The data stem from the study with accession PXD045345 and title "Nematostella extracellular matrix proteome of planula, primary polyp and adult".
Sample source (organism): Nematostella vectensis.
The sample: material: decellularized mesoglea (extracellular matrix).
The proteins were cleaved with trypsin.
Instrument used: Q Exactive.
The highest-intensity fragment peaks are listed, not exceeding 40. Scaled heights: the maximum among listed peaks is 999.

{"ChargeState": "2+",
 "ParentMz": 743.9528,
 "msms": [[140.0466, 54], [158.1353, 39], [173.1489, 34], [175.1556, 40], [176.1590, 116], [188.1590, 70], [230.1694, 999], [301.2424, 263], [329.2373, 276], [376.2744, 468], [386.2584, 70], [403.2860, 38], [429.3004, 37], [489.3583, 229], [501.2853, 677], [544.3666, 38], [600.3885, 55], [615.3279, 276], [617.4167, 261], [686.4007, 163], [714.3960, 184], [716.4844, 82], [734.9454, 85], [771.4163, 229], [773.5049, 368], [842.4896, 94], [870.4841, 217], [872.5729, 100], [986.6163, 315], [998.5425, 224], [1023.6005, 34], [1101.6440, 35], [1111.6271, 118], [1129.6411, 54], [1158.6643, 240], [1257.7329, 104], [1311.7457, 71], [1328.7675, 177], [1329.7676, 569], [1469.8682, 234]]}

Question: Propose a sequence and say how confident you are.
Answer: {"(tmt)-VGDNVGVQLK(tmt)": "confident, 99%"}

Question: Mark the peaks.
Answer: y1 = 376.27, y2 = 489.36, y3 = 617.42, y4 = 716.48, y5 = 773.50, y6 = 872.57, y7 = 986.62, y8 = 1101.64, y9 = 1158.66, b1 = 329.24, b2 = 386.26, b3 = 501.29, b4 = 615.33, b5 = 714.40, b6 = 771.42, b7 = 870.48, b8 = 998.54, b9 = 1111.63, y3-NH3 = 600.39, a1 = 301.24, a5 = 686.40, a7 = 842.49, precursor-H2O++ = 734.95, cleaved tag = 230.17

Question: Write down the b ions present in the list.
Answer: b1, b2, b3, b4, b5, b6, b7, b8 and b9.